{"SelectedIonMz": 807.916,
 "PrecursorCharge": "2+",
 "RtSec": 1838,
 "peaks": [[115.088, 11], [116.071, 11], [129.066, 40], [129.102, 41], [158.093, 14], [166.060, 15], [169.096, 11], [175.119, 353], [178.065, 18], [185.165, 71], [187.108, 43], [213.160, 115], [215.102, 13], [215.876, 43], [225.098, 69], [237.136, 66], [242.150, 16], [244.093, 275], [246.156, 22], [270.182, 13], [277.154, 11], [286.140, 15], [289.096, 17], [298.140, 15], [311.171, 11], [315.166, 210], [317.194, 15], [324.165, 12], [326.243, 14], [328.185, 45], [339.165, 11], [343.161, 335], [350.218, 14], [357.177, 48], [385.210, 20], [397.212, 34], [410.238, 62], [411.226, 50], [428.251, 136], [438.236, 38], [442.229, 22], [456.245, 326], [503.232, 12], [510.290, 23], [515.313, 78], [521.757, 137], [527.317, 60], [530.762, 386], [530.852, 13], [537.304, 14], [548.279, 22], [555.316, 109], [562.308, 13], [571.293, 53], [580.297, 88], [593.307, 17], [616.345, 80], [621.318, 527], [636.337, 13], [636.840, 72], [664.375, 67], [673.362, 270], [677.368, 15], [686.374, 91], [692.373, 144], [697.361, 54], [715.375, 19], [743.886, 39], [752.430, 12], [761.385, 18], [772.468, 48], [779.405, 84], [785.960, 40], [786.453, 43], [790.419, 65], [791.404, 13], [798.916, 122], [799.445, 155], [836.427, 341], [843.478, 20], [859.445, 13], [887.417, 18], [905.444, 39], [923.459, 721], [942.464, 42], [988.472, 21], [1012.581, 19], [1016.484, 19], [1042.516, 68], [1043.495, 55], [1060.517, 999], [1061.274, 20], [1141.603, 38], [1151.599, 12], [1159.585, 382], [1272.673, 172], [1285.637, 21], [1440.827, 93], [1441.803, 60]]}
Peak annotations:
129.066,b2
158.093,y1-NH3
175.119,y1
185.165,int VL-CO
187.108,int DV-CO
213.160,int VL
215.102,int DV
225.098,int HS
237.136,int VH
244.093,b3
246.156,y2
286.140,int ADV
315.166,a4
317.194,y3
324.165,int VHS
328.185,int DVL
343.161,b4
350.218,int LVH
357.177,int GPTT
428.251,a5
438.236,b5-H2O
442.229,int PTTAA
456.245,b5
521.757,y10-H2O++
527.317,a6
530.762,y10++
537.304,b6-H2O
555.316,b6
571.293,y11-H2O++
580.297,y11++
616.345,y6
636.840,y12++
664.375,a7
673.362,y7
677.368,y13-H2O++
686.374,y13++
692.373,b7
743.886,y14++
779.405,b8
798.916,precursor-H2O++
836.427,y8
905.444,y9-H2O
923.459,y9
942.464,b9
1042.516,y10-H2O
1043.495,y10-NH3
1060.517,y10
1159.585,y11
1272.673,y12
Likeliest peptide: GADVLVHSYGPTTAAR [firm]
Modified residues: none
Calculated mass: 1613.8162 Da
Backbone bonds with an ion: 12 of 15
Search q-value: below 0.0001
Species: Frankia alni
Measured neutral mass: 1613.817 Da

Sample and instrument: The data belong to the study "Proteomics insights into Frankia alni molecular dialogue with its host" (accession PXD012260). Species sampled: Frankia alni ACN14a. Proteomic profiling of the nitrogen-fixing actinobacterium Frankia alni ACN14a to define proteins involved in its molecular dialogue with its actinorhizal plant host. Digested with trypsin. Which instrument? Q Exactive.